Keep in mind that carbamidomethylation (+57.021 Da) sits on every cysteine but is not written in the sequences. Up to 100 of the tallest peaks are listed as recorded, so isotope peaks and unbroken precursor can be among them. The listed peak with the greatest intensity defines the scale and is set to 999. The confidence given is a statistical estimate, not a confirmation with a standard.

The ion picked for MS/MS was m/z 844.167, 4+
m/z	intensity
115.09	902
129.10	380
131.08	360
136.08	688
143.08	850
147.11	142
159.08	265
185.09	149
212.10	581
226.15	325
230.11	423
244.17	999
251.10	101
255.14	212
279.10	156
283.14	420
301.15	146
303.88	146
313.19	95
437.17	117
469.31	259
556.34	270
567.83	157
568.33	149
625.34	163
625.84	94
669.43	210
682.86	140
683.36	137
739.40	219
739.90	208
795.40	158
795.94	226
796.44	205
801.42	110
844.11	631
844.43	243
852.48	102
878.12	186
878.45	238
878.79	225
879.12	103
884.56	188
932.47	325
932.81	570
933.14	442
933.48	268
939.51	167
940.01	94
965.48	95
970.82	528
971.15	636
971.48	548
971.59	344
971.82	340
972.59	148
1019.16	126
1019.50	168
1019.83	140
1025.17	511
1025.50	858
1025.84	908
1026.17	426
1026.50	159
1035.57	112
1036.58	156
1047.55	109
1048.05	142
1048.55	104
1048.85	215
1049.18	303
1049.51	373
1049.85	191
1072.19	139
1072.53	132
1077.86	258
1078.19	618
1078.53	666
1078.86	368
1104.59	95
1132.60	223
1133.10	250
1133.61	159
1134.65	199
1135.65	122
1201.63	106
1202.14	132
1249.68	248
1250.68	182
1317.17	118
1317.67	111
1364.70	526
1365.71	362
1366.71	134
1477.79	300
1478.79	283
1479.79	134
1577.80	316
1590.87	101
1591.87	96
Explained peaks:
y1	147.11
y2	244.17
y4	469.31
y5	556.34
y6	669.43
y8	884.56
y9	971.59
y10	1134.65
y10++	567.83
y11	1249.68
y11++	625.34
y12	1364.70
y12++	682.86
y13	1477.79
y13++	739.40
y14	1590.87
y14++	795.94
y15++	852.48
y17++	939.51
y19++	1047.55
y21++	1132.60
y25+++	878.12
y26+++	932.47
y27+++	970.82
y28+++	1025.17
y29+++	1048.85
y30+++	1077.86
b2	143.08
b3	230.11
b4	301.15
y1-H2O	129.10
y2-H2O	226.15
b3-H2O	212.10
b4-H2O	283.14
a2	115.09
int. AS-CO	131.08
int. AS	159.08
int. SP	185.09
int. YS	251.10
int. YD	279.10
int. SPK	313.19
int. SAYD	437.17
immonium Y	136.08
y10++ isotope	568.33
y11++ isotope	625.84
y12++ isotope	683.36
y13++ isotope	739.90
y14++ isotope	796.44
y25+++ isotope	878.45
y25+++ 2nd isotope	878.79
y25+++ 3rd isotope	879.12
y26+++ isotope	932.81
y26+++ 2nd isotope	933.14
y26+++ 3rd isotope	933.48
y17++ isotope	940.01
y27+++ isotope	971.15
y27+++ 2nd isotope	971.48
y27+++ 3rd isotope	971.82
y9 isotope	972.59
y28+++ isotope	1025.50
y28+++ 2nd isotope	1025.84
y28+++ 3rd isotope	1026.17
y19++ isotope	1048.05
y19++ 2nd isotope	1048.55
y29+++ isotope	1049.18
y29+++ 2nd isotope	1049.51
y29+++ 3rd isotope	1049.85
y30+++ isotope	1078.19
y30+++ 2nd isotope	1078.53
y30+++ 3rd isotope	1078.86
y21++ isotope	1133.10
y21++ 2nd isotope	1133.61
y10 isotope	1135.65
y11 isotope	1250.68
y12 isotope	1365.71
y12 2nd isotope	1366.71
y13 isotope	1478.79
y13 2nd isotope	1479.79
y14 isotope	1591.87
Assignment: AASAYDYGSSHGLTDSSLLLDDYSSKLSPKPK, confident
Modified residues: none
Explained intensity: 87%
Bond coverage: 22 of 31
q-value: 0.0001
Protein's organism: Homo sapiens

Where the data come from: Organism of origin: Homo sapiens. Sample details: material: right atrium biopsy; clinical group: mitral valve regurgitation; fraction: 2. Protease used: trypsin. For these measurements the instrument was Q Exactive and fragmentation was done by HCD.